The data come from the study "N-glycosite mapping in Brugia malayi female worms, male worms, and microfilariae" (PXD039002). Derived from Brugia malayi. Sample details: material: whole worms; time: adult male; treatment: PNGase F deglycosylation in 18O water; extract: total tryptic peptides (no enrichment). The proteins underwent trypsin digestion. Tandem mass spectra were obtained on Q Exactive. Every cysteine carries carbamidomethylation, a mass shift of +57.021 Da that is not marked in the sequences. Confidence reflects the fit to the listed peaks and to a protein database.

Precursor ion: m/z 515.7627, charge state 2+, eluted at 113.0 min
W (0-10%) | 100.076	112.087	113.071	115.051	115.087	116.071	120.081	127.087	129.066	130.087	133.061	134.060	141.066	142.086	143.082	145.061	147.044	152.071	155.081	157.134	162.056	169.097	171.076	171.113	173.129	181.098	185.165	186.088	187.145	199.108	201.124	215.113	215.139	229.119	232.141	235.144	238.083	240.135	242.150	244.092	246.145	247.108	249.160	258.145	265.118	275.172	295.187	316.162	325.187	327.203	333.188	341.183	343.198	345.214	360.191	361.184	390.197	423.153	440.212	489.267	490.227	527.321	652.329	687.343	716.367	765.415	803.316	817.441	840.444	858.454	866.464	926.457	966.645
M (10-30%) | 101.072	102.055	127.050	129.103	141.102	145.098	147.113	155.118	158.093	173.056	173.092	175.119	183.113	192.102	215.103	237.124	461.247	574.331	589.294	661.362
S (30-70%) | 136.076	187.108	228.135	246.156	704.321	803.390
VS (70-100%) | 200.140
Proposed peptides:
1. NIVDVEDAR	99%
Modifications: none; Calculated monoisotopic mass: 1029.5091 Da; Precursor error: +1.7 ppm; Share of listed intensity explained: 36%; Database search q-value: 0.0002; Protein: Prion-like-, putative (Bma-ketn-1, A0A4E9FQM8); Observed mass: 1029.511 Da
Explained peaks: Imm-E = 102.055 | Imm-R-NH3 = 112.087 | y1-NH3 = 158.093 | y1 = 175.119 | a2 = 200.140 | b2 = 228.135 | y2 = 246.156 | b3 = 327.203 | y3 = 361.184 | y4 = 490.227 | y5 = 589.294 | b6-H2O = 652.329 | y6 = 704.321 | y7 = 803.390
Looks chimeric with: YTIYVDQK (2+), giving y1 = 147.113 | b2 = 265.118 | y2 = 275.172 | y3 = 390.197 | y4 = 489.267 | y6 = 765.415 | y7 = 866.464